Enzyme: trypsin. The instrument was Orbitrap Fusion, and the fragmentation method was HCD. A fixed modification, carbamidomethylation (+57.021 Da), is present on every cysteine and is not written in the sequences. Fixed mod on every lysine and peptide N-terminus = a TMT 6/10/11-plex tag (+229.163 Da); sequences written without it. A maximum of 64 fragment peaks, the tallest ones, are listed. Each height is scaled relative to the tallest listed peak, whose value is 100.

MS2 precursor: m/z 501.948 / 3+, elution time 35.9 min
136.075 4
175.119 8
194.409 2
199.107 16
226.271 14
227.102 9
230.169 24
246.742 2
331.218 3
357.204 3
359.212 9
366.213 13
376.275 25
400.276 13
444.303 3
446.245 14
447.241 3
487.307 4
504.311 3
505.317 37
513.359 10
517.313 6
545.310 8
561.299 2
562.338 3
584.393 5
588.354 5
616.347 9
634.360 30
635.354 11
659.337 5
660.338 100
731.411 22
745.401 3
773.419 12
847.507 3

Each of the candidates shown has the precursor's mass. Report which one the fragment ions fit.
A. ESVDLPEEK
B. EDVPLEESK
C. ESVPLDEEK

A fits best.

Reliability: confident
Peak annotations: y1 376.275, y2 505.317, y3 634.360, y4 731.411, y4++ 366.213, b1 359.212, b2 446.245, b3 545.310, b4 660.338, b5 773.419, y2-H2O 487.307, y3-H2O 616.347, y4-H2O++ 357.204, a1 331.218, a3 517.313, internal PE-CO 199.107, internal PE 227.102, tag ion 230.169